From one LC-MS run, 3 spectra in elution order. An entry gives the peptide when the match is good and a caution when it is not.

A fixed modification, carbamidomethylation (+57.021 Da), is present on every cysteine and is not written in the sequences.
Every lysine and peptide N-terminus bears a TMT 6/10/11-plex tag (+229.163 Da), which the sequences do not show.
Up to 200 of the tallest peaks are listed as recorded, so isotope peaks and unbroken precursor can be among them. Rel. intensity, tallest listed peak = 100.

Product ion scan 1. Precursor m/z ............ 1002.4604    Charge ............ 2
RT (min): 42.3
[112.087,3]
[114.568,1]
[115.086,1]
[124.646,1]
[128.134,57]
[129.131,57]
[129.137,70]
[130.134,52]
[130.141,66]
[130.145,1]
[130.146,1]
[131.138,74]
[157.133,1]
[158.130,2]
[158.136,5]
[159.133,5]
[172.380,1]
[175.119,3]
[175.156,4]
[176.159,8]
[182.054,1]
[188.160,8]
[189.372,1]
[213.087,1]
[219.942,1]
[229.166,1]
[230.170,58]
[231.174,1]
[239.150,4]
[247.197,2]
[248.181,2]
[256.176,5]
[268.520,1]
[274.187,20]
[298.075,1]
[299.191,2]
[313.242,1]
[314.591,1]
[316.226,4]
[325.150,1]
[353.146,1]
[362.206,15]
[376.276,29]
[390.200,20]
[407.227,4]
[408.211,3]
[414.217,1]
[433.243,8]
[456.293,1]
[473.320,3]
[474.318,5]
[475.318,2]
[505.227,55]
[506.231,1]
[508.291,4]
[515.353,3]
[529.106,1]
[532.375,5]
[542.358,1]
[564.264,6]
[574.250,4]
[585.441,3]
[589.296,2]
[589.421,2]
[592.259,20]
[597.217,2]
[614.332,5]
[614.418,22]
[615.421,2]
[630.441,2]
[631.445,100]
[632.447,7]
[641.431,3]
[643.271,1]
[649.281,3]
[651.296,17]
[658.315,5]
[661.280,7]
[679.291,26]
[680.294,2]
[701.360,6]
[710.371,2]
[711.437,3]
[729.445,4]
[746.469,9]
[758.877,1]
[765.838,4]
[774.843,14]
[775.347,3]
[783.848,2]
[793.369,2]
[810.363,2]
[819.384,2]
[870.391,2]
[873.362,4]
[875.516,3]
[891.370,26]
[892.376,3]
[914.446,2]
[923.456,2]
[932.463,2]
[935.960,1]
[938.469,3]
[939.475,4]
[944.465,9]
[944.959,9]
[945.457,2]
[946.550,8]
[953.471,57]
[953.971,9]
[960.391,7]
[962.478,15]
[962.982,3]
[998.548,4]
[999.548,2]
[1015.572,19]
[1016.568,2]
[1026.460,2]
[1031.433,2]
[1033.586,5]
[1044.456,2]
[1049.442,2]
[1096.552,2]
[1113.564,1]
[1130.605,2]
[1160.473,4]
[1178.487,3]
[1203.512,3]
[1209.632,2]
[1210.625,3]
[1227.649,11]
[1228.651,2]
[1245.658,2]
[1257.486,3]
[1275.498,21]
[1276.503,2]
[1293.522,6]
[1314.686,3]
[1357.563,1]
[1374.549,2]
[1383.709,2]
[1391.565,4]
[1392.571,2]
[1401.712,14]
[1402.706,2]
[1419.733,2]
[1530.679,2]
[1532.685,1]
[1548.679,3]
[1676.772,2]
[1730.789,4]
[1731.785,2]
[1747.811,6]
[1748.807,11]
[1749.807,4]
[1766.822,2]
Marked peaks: 376.28 -> y1; 532.38 -> y2; 631.45 -> y3; 746.47 -> y4; 875.52 -> y5; 946.55 -> y6; 390.20 -> b1; 505.23 -> b2; 592.26 -> b3; 679.29 -> b4; 891.37 -> b6; 515.35 -> y2-NH3; 614.42 -> y3-NH3; 729.45 -> y4-NH3; 1015.57 -> y7-H3PO4; 508.29 -> y7-H3PO4++; 1130.61 -> y8-H3PO4; 1227.65 -> y9-H3PO4; 614.33 -> y9-H3PO4++; 1314.69 -> y10-H3PO4; 1401.71 -> y11-H3PO4; 701.36 -> y11-H3PO4++; 758.88 -> y12-H3PO4++; 574.25 -> b3-H2O; 661.28 -> b4-H2O; 873.36 -> b6-H2O; 960.39 -> b7-H3PO4; 1031.43 -> b8-H3PO4; 1160.47 -> b9-H3PO4; 1275.50 -> b10-H3PO4; 1530.68 -> b12-H3PO4; 765.84 -> b12-H3PO4++; 362.21 -> a1; 564.26 -> a3; 651.30 -> a4; 953.47 -> prec-H3PO4++; 213.09 -> internal PD; 256.18 -> internal VR; 112.09 -> immonium R-NH3; 230.17 -> intact tag; 128.13 -> reporter ion; 129.13 -> reporter ion; 129.14 -> reporter ion; 130.13 -> reporter ion; 130.14 -> reporter ion; 130.15 -> reporter ion; 130.15 -> reporter ion; 131.14 -> reporter ion; 231.17 -> intact tag isotope; 506.23 -> b2 isotope; 615.42 -> y3-NH3 isotope; 632.45 -> y3 isotope; 680.29 -> b4 isotope; 892.38 -> b6 isotope; 953.97 -> prec-H3PO4++ isotope; 1016.57 -> y7-H3PO4 isotope; 1228.65 -> y9-H3PO4 isotope; 1276.50 -> b10-H3PO4 isotope; 1402.71 -> y11-H3PO4 isotope
Call: CDSSPDS[+79.9663]AEDVRK
Est. probability: 0.99
Other candidates: nothing close
Mods: phosphorylation on S7 | Monoisotopic mass: 2002.9073 Da | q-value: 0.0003 | Observed mass: 2002.906 Da

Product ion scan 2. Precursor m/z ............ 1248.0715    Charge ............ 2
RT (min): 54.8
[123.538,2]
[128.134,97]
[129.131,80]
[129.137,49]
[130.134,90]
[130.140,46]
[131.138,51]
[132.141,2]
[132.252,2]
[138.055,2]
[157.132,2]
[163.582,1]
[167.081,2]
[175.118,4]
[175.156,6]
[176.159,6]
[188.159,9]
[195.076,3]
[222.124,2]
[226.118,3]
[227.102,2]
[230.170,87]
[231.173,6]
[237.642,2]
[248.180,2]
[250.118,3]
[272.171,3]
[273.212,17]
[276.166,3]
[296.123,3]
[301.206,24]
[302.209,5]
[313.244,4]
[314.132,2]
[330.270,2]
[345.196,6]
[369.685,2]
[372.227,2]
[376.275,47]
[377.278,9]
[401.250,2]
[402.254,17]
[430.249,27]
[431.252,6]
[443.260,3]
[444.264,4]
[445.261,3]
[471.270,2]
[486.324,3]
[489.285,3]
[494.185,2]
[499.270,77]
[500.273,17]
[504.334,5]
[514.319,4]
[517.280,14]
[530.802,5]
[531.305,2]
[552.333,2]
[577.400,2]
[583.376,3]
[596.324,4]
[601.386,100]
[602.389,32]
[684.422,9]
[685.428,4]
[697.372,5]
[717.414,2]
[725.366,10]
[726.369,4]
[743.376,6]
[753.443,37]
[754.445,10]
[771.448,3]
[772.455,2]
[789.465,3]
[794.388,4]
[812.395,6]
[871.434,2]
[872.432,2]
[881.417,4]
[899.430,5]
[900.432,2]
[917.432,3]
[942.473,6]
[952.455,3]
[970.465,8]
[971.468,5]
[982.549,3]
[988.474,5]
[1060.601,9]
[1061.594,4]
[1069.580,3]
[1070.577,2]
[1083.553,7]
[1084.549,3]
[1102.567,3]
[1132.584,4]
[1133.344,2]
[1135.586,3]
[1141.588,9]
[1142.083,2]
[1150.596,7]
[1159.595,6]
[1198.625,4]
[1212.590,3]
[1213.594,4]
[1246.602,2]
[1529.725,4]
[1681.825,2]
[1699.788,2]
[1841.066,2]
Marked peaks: 376.28 -> y1; 504.33 -> y2; 601.39 -> y3; 301.21 -> b1; 430.25 -> b2; 517.28 -> b3; 743.38 -> b5; 917.43 -> b7; 988.47 -> b8; 486.32 -> y2-H2O; 583.38 -> y3-H2O; 684.42 -> y4-H3PO4; 771.45 -> y5-H3PO4; 499.27 -> b3-H2O; 596.32 -> b4-H2O; 725.37 -> b5-H2O; 812.40 -> b6-H2O; 899.43 -> b7-H2O; 970.47 -> b8-H2O; 1083.55 -> b9-H2O; 1212.59 -> b10-H2O; 273.21 -> a1; 402.25 -> a2; 489.29 -> a3; 226.12 -> internal PQ; 227.10 -> internal PE; 296.12 -> internal ESP-H2O; 314.13 -> internal ESP; 230.17 -> intact tag; 128.13 -> reporter ion; 129.13 -> reporter ion; 129.14 -> reporter ion; 130.13 -> reporter ion; 130.14 -> reporter ion; 131.14 -> reporter ion; 132.14 -> reporter ion isotope; 231.17 -> intact tag isotope; 302.21 -> b1 isotope; 377.28 -> y1 isotope; 431.25 -> b2 isotope; 500.27 -> b3-H2O isotope; 602.39 -> y3 isotope; 685.43 -> y4-H3PO4 isotope; 726.37 -> b5-H2O isotope; 772.46 -> y5-H3PO4 isotope; 900.43 -> b7-H2O isotope; 971.47 -> b8-H2O isotope; 1084.55 -> b9-H2O isotope; 1213.59 -> b10-H2O isotope
Call: AESPESSAIES[+79.9663]TQST[+79.9663]PQK
Est. probability: 0.25
Other candidates: AESPES[+79.9663]SAIESTQST[+79.9663]PQK (0.20); AESPESS[+79.9663]AIESTQST[+79.9663]PQK (0.10); AESPESSAIEST[+79.9663]QST[+79.9663]PQK (0.10); another sequence or form (0.35)
Observed mass: 2494.128 Da

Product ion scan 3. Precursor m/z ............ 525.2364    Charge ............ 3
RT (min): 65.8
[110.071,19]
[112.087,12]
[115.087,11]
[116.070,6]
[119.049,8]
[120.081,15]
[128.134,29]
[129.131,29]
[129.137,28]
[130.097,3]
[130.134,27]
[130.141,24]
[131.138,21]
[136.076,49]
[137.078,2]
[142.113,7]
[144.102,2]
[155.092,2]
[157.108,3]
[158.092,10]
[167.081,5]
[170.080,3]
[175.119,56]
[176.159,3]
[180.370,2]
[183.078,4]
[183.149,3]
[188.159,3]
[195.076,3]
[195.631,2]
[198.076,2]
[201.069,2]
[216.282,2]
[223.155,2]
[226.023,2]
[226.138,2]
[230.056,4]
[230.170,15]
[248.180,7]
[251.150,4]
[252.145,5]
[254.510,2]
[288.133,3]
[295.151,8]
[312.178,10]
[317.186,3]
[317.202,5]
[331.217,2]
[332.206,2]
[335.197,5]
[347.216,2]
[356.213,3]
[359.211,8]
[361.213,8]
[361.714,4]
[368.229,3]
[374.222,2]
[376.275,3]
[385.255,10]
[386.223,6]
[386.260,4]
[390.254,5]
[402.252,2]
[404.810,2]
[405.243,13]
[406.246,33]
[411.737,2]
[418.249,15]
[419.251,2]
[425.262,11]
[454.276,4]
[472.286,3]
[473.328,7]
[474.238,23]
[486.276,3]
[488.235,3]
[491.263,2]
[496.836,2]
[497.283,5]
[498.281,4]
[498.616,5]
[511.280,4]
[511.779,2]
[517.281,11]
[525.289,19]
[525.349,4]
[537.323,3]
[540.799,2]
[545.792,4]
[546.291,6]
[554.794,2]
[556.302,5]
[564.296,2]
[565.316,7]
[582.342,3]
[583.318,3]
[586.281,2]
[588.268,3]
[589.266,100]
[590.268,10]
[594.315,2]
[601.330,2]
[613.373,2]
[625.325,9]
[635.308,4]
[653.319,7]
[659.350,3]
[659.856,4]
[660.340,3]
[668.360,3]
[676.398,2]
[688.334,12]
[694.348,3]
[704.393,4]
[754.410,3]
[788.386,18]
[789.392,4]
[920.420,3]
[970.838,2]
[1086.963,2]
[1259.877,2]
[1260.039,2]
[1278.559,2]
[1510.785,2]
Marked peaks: 175.12 -> y1; 312.18 -> y2; 425.26 -> y3; 556.30 -> y4; 359.21 -> b1; 474.24 -> b2; 589.27 -> b3; 688.33 -> b4; 157.11 -> y1-H2O; 158.09 -> y1-NH3; 295.15 -> y2-NH3; 625.33 -> y5-H3PO4; 788.39 -> y6-H3PO4; 920.42 -> b6-H3PO4; 331.22 -> a1; 660.34 -> a4; 223.16 -> internal LH-CO; 251.15 -> internal LH; 110.07 -> immonium H; 112.09 -> immonium R-NH3; 136.08 -> immonium Y; 230.17 -> intact tag; 128.13 -> reporter ion; 129.13 -> reporter ion; 129.14 -> reporter ion; 130.13 -> reporter ion; 130.14 -> reporter ion; 131.14 -> reporter ion; 137.08 -> immonium Y isotope; 590.27 -> b3 isotope; 789.39 -> y6-H3PO4 isotope
Call: EDDVYS[+79.9663]MLHR
Est. probability: 0.99
Other candidates: nothing close
Mods: phosphorylation on S6 | Monoisotopic mass: 1572.6846 Da | Observed mass: 1572.687 Da

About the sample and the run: Material from Homo sapiens was analysed. Proteins were proteolysed with trypsin. Run on Q Exactive.